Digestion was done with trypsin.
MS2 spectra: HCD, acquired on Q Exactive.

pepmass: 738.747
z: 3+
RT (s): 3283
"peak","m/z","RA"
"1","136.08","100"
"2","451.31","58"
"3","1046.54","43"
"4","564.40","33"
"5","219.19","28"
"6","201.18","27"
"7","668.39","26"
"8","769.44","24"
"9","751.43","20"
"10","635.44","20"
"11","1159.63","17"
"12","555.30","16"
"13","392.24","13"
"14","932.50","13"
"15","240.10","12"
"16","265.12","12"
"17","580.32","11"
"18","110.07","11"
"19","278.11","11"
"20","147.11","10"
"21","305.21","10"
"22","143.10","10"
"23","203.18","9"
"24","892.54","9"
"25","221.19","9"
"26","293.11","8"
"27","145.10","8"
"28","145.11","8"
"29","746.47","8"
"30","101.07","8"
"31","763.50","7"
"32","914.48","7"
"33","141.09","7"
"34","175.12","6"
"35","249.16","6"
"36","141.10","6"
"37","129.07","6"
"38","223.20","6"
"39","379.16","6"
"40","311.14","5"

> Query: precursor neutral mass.
Neutral mass: 2213.219 Da; formula: (m/z − 1.00728) × 3.

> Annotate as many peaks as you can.
451.31 → y1 +K[iTRAQ8plex]
564.40 → y2 +L
635.44 → y3 +A
763.50 → y4 +Q
892.54 → y5 +E
392.24 → b1 +[iTRAQ8plex]-S
555.30 → b2 +Y
668.39 → b3 +L
1046.54 → b6 +QYS
1159.63 → b7 +L
746.47 → y4-17
265.12 → YE-28 internal
293.11 → YE internal
379.16 → QYS internal
101.07 → imm Q
136.08 → imm Y
305.21 → whole tag

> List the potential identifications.
1. [iTRAQ8plex]-SYLQYSLYEQALK[iTRAQ8plex] [very high, 99%]

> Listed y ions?
y1, y2, y3, y4 and y5.

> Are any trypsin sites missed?
None present.

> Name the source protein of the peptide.
PCI domain-containing protein (PCOR1329_LOCUS39588, A0ABN9TJ16, Prorocentrum cordatum), residues 171 to 183.